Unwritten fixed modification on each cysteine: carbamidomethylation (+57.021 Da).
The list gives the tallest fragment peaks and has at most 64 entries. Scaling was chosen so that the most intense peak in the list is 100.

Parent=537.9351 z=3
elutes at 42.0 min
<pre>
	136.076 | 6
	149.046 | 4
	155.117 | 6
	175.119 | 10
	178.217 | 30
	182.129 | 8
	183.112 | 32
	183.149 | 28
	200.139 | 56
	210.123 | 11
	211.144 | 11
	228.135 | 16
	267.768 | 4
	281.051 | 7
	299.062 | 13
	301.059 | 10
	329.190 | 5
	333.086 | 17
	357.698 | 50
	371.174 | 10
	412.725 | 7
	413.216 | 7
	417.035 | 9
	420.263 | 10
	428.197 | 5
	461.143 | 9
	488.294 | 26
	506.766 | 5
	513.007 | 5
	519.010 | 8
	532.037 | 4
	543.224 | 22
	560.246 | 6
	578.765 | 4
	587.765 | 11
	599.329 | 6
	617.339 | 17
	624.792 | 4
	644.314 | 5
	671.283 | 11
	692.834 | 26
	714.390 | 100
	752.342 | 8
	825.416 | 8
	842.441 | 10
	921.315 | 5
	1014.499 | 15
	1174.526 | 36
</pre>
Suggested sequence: QVPICGDQPEAK(gg)R
Certainty: almost certain
Monoisotopic mass: 1610.7835 Da; Backbone bonds with an ion: 9 of 12; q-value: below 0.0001; From protein: Metalloreductase STEAP3 (STEAP3, Q658P3); Location: 164-176; Measured neutral mass: 1610.783 Da; Order not shown by the fragments: Q1-V2, G6-D7, A11-K12
Peaks accounted for: 175.12 -> y1, 183.15 -> int PI-CO, 200.14 -> a2, 210.12 -> b2-H2O, 211.14 -> int PI, 228.14 -> b2, 333.09 -> int CGD, 357.70 -> y5++, 371.17 -> int PIC, 412.73 -> y6-H2O++, 413.22 -> y6-NH3++, 420.26 -> b4-H2O, 428.20 -> int PICG, 461.14 -> int CGDQ, 488.29 -> y3, 543.22 -> int PICGD, 578.77 -> y9-H2O++, 587.77 -> y9++, 599.33 -> y4-H2O, 617.34 -> y4, 644.31 -> y10++, 671.28 -> int PICGDQ, 692.83 -> y11++, 714.39 -> y5, 752.34 -> b7-H2O, 825.42 -> y6-NH3, 842.44 -> y6, 1014.50 -> y8, 1174.53 -> y9

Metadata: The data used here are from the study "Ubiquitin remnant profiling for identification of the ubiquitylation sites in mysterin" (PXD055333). Origin (species): Homo sapiens. Recorded for this sample: strain: HEK293T; material: cells; genotype: mysterin RING finger mutant (H4014N) overexpression; extract: K-ε-GG ubiquitin remnant peptide enrichment. Digestion of the proteins employed trypsin. Peptides were fragmented with HCD and the spectra were recorded on Orbitrap Fusion Lumos.